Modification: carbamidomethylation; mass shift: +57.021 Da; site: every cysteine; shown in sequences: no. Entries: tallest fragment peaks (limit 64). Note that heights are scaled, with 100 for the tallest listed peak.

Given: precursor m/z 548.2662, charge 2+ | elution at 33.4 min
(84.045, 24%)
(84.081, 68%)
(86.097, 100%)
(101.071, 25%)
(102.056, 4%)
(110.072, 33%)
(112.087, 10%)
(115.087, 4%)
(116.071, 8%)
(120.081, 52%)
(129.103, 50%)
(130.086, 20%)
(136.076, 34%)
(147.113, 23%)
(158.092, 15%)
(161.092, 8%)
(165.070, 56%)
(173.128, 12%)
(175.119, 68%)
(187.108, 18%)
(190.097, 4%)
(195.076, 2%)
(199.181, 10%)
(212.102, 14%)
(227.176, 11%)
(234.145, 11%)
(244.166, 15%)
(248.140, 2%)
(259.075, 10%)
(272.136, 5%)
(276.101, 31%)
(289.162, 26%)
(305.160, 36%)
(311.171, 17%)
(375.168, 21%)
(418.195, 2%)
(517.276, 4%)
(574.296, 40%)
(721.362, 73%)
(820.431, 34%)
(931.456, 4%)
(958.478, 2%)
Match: M[Oxidation]QVFGVENR
Confidence in the match: 99%
Explained intensity: 47%; Cleavages seen: 6 of 8; Residues the ladder does not order: M1-Q2, V6-E7
Matched peaks:
| m/z | ion |
|---|---|
| 84.045 | immonium E-H2O |
| 101.071 | immonium Q |
| 102.056 | immonium E |
| 112.087 | immonium R-NH3 |
| 120.081 | immonium F |
| 158.092 | y1-NH3 |
| 175.119 | y1 |
| 212.102 | b2-CH4SO |
| 259.075 | b2-NH3 |
| 272.136 | y2-NH3 |
| 276.101 | b2 |
| 289.162 | y2 |
| 311.171 | b3-CH4SO |
| 375.168 | b3 |
| 517.276 | y4 |
| 574.296 | y5 |
| 721.362 | y6 |
| 820.431 | y7 |
| 931.456 | y8-NH3 |

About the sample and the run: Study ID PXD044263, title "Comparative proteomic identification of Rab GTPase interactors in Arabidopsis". The material is from Arabidopsis thaliana. Conditions of this sample: strain: Col-0; material: roots; treatment: naphthyl acetic acid; dose: 5 µM; time: 3 days after treatment (17 days growth); medium: 0.3x Murashige and Skoog, 1% sucrose, liquid; extract: anti-GFP co-immunoprecipitation of crosslinked microsomes. Proteins were digested with trypsin. Source instrument: Q Exactive.